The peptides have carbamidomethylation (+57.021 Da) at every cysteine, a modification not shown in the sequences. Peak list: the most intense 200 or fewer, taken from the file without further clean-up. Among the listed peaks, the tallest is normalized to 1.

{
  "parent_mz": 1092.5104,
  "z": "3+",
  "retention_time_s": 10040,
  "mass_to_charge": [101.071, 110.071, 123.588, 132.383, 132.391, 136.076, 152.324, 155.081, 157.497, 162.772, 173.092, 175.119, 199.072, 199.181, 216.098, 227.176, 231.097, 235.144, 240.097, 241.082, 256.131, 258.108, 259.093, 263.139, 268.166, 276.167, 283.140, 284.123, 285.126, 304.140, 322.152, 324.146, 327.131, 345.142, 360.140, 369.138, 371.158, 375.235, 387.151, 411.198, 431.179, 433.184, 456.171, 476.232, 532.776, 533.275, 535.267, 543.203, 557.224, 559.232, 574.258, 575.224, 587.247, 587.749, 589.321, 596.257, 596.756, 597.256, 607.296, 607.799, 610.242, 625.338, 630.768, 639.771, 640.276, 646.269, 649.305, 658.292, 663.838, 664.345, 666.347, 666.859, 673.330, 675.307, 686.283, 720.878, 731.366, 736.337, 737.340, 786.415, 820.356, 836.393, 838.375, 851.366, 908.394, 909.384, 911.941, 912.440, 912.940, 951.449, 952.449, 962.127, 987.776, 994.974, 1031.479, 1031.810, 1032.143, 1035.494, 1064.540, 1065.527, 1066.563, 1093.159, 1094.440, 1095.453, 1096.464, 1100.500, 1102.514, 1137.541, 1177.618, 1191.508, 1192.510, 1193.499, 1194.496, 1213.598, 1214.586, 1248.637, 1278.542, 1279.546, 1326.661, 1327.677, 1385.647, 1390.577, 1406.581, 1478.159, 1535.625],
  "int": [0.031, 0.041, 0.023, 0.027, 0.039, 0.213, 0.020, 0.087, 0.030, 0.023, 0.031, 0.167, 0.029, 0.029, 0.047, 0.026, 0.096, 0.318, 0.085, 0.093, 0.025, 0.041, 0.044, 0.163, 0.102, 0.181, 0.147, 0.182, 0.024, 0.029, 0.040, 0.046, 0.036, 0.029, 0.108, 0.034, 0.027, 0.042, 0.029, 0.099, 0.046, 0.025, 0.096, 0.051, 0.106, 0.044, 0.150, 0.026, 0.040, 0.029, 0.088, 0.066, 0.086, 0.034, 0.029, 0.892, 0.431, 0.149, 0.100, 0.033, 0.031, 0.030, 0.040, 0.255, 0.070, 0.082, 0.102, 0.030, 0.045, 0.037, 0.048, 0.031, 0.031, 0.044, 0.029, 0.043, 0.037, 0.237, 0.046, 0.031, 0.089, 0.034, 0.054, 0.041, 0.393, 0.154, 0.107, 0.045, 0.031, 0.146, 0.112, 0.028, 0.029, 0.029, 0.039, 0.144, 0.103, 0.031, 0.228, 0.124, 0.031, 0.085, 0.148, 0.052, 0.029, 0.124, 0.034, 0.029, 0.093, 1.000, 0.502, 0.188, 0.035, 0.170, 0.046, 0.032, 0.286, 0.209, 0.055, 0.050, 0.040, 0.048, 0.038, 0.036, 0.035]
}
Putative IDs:
  VYPGQQYTYLLLATEEQSPGEGDSNCVTR | confident, 99%
Formula: C141H215N37O51S; Calculated monoisotopic mass: 3274.5088 Da; Backbone bonds with an ion: 19 of 28; Neutral mass: 3274.509 Da
Marked peaks: 101.07 immonium Q | 136.08 immonium Y | 155.08 PG internal | 173.09 AT internal | 175.12 y1 | 199.18 LL-CO internal | 216.10 QS internal | 227.18 LL internal | 231.10 TE internal | 235.14 a2 | 240.10 EQ-H2O internal | 241.08 EE-H2O internal | 258.11 EQ internal | 259.09 EE internal | 263.14 b2 | 276.17 y2 | 283.14 PGQ internal | 284.12 PGE internal | 285.13 PGE internal isotope | 327.13 EQS-H2O internal | 345.14 EQS internal | 360.14 TEE internal | 369.14 EEQ-H2O internal | 371.16 SPGE internal | 375.24 y3 | 387.15 EEQ internal | 411.20 PGQQ internal | 431.18 ATEE internal | 456.17 PGEGD internal | 535.27 y4 | 543.20 PGEGDS internal | 574.26 PGQQY internal | 587.25 y11-H2O++ | 587.75 y11-H2O++ isotope | 596.26 y11++ | 596.76 y11++ isotope | 597.26 y11++ 2nd isotope | 630.77 y12-H2O++ | 639.77 y12++ | 640.28 y12++ isotope | 649.31 y5 | 673.33 b6 | 675.31 PGQQYT internal | 736.34 y6 | 737.34 y6 isotope | 836.39 b7 | 851.37 y7 | 908.39 y8 | 1094.44 y10 | 1100.50 b9 | 1191.51 y11 | 1192.51 y11 isotope | 1213.60 b10 | 1278.54 y12 | 1279.55 y12 isotope | 1326.66 b11 | 1406.58 y13 | 1535.63 y14

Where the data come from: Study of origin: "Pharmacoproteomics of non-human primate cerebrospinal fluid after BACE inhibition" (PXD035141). Sample origin: Macaca mulatta. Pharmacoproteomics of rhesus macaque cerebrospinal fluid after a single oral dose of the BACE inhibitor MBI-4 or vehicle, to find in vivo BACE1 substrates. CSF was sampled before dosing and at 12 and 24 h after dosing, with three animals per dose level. Conditions of this sample: material: cerebrospinal fluid. The peptides come from proteins digested with trypsin. Precursors were fragmented using HCD; instrument: Q Exactive.